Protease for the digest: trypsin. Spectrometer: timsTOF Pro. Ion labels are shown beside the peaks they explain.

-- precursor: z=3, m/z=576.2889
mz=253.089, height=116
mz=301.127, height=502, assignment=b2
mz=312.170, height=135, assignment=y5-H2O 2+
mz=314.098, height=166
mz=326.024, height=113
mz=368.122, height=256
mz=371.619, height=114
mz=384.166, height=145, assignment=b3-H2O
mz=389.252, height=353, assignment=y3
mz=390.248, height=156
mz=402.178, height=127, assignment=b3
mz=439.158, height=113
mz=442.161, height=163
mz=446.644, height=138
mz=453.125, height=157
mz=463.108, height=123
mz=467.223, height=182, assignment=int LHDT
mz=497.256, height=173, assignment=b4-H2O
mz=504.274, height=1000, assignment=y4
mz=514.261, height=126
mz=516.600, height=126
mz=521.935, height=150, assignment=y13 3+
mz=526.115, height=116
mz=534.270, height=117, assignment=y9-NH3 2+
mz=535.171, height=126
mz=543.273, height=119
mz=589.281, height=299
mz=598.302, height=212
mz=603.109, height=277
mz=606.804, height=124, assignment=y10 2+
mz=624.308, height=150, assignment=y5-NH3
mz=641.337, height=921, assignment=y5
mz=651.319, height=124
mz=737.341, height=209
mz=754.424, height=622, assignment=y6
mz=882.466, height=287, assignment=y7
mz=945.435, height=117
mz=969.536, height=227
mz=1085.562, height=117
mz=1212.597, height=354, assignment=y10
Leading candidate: YHTLQDSQLHDTLR 99%
Modifications: none
Monoisotopic mass: 1725.8434 Da
Error: +0.8 ppm
Intensity explained: 58%
Cleavages seen: 9 of 13
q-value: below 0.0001
Observed mass: 1725.845 Da
Order not shown by the fragments: Q5-S7, T12-R14